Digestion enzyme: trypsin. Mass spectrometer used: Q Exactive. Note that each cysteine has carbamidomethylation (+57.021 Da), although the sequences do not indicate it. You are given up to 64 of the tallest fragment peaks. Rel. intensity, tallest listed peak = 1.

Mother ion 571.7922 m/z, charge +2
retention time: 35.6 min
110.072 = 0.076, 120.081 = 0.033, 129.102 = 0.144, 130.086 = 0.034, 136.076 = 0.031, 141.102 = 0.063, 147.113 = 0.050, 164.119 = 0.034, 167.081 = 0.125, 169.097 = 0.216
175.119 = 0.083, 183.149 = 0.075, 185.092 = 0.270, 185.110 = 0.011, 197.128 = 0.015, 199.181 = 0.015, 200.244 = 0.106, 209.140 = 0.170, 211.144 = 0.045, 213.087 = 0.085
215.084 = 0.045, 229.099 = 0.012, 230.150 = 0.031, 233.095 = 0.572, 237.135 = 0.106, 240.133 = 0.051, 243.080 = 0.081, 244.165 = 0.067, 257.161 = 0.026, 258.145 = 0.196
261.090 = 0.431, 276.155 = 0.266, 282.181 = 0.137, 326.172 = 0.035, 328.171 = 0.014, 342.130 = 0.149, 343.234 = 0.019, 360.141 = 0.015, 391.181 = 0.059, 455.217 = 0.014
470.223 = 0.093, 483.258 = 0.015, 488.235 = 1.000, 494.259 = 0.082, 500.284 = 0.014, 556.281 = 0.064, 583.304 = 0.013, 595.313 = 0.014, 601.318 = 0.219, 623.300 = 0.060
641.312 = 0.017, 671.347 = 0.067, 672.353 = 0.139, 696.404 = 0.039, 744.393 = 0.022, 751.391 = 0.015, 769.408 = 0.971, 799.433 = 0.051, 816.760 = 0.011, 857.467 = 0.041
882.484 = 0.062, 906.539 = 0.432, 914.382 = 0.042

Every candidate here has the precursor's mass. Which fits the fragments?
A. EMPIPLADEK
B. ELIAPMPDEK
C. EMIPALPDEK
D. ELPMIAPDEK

It is C, EMIPALPDEK.

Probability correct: 99%
Annotation:
129.102: y1-H2O
130.086: y1-NH3
141.102: internal PA-CO
147.113: y1
169.097: internal PA
183.149: internal IP-CO
185.092: internal PD-CO
211.144: internal IP
213.087: internal PD
233.095: a2
243.080: b2-H2O
258.145: y2-H2O
261.090: b2
276.155: y2
282.181: internal IPA
326.172: internal LPD
328.171: y6-NH3^2
342.130: internal PDE
391.181: y3
470.223: y4-H2O
488.235: y4
494.259: internal PALPD
583.304: y5-H2O
601.318: y5
623.300: internal PALPDE
672.353: y6
751.391: y7-H2O
769.408: y7
882.484: y8